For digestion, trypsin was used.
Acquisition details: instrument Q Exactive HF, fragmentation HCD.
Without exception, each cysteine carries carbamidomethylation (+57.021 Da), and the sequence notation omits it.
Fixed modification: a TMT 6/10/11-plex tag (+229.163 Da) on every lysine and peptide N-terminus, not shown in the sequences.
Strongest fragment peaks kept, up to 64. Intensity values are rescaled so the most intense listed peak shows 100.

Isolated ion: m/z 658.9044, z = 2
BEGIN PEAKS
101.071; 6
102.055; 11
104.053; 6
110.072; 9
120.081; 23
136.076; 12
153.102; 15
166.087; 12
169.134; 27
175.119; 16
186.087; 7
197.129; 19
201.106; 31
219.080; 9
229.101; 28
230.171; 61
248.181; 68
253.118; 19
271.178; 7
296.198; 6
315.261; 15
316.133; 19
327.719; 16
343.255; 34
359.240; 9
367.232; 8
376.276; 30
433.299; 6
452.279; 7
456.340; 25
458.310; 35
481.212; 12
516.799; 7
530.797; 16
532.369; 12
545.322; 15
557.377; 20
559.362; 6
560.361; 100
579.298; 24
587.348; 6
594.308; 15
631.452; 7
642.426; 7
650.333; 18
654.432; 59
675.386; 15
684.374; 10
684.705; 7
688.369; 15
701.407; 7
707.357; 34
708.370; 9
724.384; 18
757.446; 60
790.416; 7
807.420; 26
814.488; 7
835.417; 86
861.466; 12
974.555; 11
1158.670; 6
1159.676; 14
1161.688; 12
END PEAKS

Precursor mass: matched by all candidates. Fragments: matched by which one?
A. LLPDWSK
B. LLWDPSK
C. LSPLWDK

(B)
b and y ions with a match: 5 for A, 9 for B and 3 for C.

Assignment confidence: high, 95%
Fragment annotation: 376.276 y(1)+; 560.361 y(3)+; 675.386 y(4)+; 861.466 y(5)+; 974.555 y(6)+; 343.255 b(1)+; 456.340 b(2)+; 642.426 b(3)+; 757.446 b(4)+; 315.261 a(1)+; 230.171 tag ion